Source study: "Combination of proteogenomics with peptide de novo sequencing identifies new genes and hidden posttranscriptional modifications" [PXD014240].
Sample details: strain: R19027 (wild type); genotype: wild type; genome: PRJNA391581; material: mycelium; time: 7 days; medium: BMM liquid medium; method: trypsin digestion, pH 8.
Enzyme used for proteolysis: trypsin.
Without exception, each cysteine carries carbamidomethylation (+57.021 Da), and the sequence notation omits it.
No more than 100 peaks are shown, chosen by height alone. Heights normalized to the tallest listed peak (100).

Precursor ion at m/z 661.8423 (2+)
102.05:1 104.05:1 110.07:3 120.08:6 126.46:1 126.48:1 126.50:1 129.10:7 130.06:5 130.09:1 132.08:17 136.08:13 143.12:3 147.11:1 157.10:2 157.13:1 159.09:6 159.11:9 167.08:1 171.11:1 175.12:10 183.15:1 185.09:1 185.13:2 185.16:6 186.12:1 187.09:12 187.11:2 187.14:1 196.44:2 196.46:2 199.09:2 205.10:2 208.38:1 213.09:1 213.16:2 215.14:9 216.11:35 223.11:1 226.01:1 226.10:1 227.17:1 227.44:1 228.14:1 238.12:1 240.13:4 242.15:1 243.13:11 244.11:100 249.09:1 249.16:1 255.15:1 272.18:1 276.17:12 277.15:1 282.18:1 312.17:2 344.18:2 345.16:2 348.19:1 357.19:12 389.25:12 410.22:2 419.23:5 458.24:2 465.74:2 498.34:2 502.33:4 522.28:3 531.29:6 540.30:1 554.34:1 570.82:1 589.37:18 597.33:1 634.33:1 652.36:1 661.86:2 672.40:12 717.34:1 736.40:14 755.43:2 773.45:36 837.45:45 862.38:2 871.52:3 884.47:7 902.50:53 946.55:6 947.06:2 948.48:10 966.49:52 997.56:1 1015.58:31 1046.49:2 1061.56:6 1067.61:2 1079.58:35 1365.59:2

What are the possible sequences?
- GWLETM(ox)SLLTR, very strong

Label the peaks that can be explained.
b2+: 244.11
y8-CH4SO+: 902.50
y8+: 966.49
y7+: 837.45
y7-CH4SO+: 773.45
y9+: 1079.58
a2+: 216.11
y9-CH4SO+: 1015.58
y5+: 589.37
y6+: 736.40
b3+: 357.19
y6-CH4SO+: 672.40
y2+: 276.17
y3+: 389.25
internal LE: 243.13
y8-H2O+: 948.48
y1+: 175.12
internal LT: 215.14
y9-H2O++: 531.29
Imm-W: 159.09
y9-H2O+: 1061.56
y7++: 419.23
y4+: 502.33
y7-H2O++: 410.22
internal LET: 344.18
internal TM(ox): 249.09
Imm-E: 102.05
y9++: 540.30
internal LT-CO: 187.14
Imm-M: 104.05
b2-H2O+: 226.10

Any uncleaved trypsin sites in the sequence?
No site was missed.

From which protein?
Importin N-terminal domain-containing protein (SMACR_04482, A0A8S9A044), residues 202 to 212.

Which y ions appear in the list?
y1, y2, y3, y4, y5, y6, y7, y8 and y9.

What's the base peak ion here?
The ion b2+ accounts for m/z 244.11: the first 2 residues (GW), charge 1+.